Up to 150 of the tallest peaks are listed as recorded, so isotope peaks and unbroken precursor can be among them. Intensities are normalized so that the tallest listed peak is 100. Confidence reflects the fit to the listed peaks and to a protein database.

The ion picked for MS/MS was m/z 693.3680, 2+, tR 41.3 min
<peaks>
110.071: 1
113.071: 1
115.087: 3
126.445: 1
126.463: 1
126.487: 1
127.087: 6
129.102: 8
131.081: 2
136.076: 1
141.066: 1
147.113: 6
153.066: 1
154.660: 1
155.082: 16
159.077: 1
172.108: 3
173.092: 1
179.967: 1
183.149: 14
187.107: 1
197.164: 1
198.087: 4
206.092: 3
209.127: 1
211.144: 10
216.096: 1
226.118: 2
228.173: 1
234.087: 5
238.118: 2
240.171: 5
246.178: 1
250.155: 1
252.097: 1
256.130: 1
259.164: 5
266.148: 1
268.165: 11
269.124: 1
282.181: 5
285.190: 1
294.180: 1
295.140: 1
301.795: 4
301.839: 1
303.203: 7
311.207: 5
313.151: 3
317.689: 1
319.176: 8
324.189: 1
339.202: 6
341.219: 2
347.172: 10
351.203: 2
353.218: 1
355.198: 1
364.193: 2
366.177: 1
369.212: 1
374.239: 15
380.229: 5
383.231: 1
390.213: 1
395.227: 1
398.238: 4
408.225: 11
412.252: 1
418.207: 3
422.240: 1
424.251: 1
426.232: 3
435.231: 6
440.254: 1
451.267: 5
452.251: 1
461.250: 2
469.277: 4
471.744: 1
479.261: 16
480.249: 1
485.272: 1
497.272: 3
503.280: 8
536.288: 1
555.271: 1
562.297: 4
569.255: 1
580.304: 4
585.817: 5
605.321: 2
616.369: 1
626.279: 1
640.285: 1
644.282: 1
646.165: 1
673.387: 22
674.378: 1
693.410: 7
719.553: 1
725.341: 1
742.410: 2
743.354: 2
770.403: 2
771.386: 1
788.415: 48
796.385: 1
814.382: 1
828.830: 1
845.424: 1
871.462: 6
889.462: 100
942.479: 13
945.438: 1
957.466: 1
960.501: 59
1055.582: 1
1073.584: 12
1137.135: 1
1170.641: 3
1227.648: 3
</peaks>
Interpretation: GTGPLATN(+0.98)GIEAGVK [0.99]
Modifications: deamidation on N8 | Formula: C59H100N16O22 | Calculated monoisotopic mass: 1384.7198 Da | Precursor error: +1.2 ppm | Share of listed intensity explained: 77% | Bonds covered: 13 of 14 | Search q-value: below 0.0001 | Organism: Sordaria macrospora | Observed mass: 1384.721 Da | Residues the ladder does not order: G1-T2
Annotation:
127.087 internal-GP-28
129.102 y1-18
131.081 a2
141.066 b2-18
147.113 y1
155.082 internal-GP
159.077 b2
173.092 internal-AT
183.149 internal-PL-28
198.087 b3-18
211.144 internal-PL
216.096 b3
228.173 y2-18
238.118 internal-TGP-18
246.178 y2
256.130 internal-TGP
268.165 internal-GPL
282.181 internal-PLA
285.190 y3-18
295.140 b4-18
303.203 y3
313.151 b4
339.202 internal-GPLA
369.212 internal-TGPL
374.239 y4
383.231 internal-PLAT
398.238 a5
408.225 b5-18
426.232 b5
469.277 a6
471.744 y10-18^2
479.261 b6-18
485.272 y5-18
497.272 b6
503.280 y5
580.304 b7-18
585.817 y12^2
605.321 y13-18^2
616.369 y6
673.387 y7
770.403 y8-18
771.386 y8-17
788.415 y8
871.462 y9-18
889.462 y9
942.479 y10-18
960.501 y10
1055.582 y11-18
1073.584 y11
1170.641 y12
1227.648 y13

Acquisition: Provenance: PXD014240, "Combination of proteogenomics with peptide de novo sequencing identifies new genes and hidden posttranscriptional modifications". organism=Sordaria macrospora. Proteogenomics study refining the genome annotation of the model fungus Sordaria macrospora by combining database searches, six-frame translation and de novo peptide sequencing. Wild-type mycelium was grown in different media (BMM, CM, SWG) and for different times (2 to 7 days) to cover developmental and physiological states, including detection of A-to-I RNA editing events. Recorded for this sample: strain: R19027 (wild type); genotype: wild type; genome: PRJNA391581; material: mycelium; time: 7 days; medium: BMM liquid medium; method: trypsin digestion, pH 8. Digestion enzyme: trypsin.